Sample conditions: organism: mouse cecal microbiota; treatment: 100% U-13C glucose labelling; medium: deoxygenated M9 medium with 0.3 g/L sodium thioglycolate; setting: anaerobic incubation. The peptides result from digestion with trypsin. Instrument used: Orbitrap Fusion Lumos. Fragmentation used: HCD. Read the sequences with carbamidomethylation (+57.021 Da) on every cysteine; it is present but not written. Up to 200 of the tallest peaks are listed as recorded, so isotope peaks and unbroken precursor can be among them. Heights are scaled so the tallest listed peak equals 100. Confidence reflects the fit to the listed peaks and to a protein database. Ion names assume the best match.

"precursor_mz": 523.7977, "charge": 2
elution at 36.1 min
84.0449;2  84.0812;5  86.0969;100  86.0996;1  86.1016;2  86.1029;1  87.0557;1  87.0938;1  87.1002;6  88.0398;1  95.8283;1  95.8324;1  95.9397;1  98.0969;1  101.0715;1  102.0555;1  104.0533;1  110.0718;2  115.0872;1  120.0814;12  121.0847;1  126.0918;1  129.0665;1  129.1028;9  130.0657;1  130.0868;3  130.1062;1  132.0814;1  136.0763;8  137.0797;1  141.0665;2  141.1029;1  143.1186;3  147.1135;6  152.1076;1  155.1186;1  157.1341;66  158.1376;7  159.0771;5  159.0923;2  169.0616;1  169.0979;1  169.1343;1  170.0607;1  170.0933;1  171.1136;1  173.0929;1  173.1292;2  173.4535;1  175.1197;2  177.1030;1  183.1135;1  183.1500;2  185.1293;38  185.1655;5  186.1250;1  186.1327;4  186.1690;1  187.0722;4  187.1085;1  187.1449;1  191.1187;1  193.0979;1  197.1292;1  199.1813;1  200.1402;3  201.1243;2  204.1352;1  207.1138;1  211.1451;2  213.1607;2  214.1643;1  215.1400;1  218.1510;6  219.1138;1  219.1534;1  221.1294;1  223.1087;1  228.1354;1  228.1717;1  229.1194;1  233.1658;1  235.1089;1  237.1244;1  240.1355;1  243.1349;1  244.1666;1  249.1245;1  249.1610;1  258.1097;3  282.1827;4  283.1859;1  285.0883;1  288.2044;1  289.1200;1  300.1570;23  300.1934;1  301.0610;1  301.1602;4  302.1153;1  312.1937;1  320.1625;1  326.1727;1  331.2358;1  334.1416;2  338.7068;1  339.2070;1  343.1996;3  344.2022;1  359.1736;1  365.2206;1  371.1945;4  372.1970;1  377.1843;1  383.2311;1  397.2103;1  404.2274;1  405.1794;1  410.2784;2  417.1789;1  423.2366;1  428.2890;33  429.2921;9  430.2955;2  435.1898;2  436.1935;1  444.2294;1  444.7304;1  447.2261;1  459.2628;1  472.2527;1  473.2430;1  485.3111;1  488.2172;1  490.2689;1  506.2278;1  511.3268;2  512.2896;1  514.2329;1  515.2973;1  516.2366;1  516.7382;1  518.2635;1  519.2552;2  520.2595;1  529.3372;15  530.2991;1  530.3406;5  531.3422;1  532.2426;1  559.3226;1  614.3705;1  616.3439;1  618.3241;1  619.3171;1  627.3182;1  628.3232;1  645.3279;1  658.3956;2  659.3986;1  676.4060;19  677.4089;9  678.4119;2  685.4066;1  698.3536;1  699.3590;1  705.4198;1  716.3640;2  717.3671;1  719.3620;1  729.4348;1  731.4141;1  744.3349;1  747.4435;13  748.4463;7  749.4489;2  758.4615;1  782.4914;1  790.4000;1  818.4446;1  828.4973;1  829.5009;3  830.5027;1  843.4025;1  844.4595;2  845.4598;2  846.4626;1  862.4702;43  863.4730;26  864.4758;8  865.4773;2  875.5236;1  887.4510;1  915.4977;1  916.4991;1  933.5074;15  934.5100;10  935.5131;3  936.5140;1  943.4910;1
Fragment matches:
- 84.0812: K-NH3 immonium
- 86.0969: L/I immonium
- 88.0398: D immonium
- 120.0814: F immonium
- 121.0847: F immonium 13C
- 129.1028: y1-H2O
- 130.0868: y1-NH3
- 130.1062: y1-H2O 13C
- 147.1135: y1
- 157.1341: a2
- 158.1376: a2 13C
- 159.0771: internal-AD-CO
- 183.1500: internal-PL-CO
- 185.1293: b2
- 186.1327: b2 13C
- 187.0722: internal-AD
- 191.1187: internal-AF-CO
- 200.1402: y2-H2O
- 201.1243: y2-NH3
- 211.1451: internal-PL
- 218.1510: y2
- 219.1138: internal-AF
- 219.1534: y2 13C
- 221.1294: internal-FT-CO
- 249.1245: internal-FT
- 258.1097: internal-ADA
- 282.1827: internal-PLA
- 283.1859: internal-PLA 13C
- 300.1570: b3
- 301.1602: b3 13C
- 312.1937: internal-TPL
- 320.1625: internal-AFT
- 331.2358: y3
- 334.1416: internal-DAF
- 338.7068: y6++
- 343.1996: a4
- 344.2022: a4 13C
- 365.2206: y7-H2O++
- 371.1945: b4
- 372.1970: b4 13C
- 383.2311: internal-TPLA
- 405.1794: internal-ADAF
- 410.2784: y4-H2O
- 428.2890: y4
- 429.2921: y4 13C
- 430.2955: y4 13C2
- 435.1898: internal-DAFT
- 436.1935: internal-DAFT 13C
- 459.2628: internal-FTPL
- 490.2689: a5
- 511.3268: y5-H2O
- 518.2635: b5
- 529.3372: y5
- 530.3406: y5 13C
- 531.3422: y5 13C2
- 619.3171: b6
- 658.3956: y6-H2O
- 659.3986: y6-H2O 13C
- 676.4060: y6
- 677.4089: y6 13C
- 678.4119: y6 13C2
- 698.3536: b7-H2O
- 699.3590: b7-H2O 13C
- 716.3640: b7
- 717.3671: b7 13C
- 729.4348: y7-H2O
- 747.4435: y7
- 748.4463: y7 13C
- 749.4489: y7 13C2
- 844.4595: y8-H2O
- 845.4598: y8-H2O 13C
- 846.4626: y8-H2O 13C2
- 862.4702: y8
- 863.4730: y8 13C
- 864.4758: y8 13C2
- 865.4773: y8 13C3
- 915.4977: y9-H2O
- 916.4991: y9-H2O 13C
- 933.5074: y9
- 934.5100: y9 13C
- 935.5131: y9 13C2
- 936.5140: y9 13C3
First choice: LADAFTPLAK
Conf.: 0.99
Molecular formula: C49H79N11O14
Monoisotopic mass: 1045.5808 Da
Error: +0.0 ppm
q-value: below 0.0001
Neutral mass: 1045.581 Da